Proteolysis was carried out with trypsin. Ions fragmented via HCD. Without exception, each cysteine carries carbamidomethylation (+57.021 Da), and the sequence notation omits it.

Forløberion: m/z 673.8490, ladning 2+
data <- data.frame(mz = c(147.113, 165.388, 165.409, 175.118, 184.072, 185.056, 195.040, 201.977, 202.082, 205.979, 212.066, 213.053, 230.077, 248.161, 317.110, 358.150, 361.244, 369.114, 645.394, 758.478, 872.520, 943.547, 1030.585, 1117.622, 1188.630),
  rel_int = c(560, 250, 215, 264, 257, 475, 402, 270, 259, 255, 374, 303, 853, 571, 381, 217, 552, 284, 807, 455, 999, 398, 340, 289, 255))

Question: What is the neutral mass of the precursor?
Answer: Neutral mass = 2 × (m/z − 1.00728) = 1345.683 Da.

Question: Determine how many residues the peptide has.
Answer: A total of 13 residues.

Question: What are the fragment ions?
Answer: y1 (147.113) | y2 (248.161) | y3 (361.244) | y6 (645.394) | y7 (758.478) | y8 (872.520) | y10 (1030.585) | y11 (1117.622) | b2 (230.077) | b3 (317.110) | b2-H2O (212.066) | b2-NH3 (213.053) | a2 (202.082)

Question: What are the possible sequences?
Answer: DNSSANLNGLITK
Reliability: confident, 99%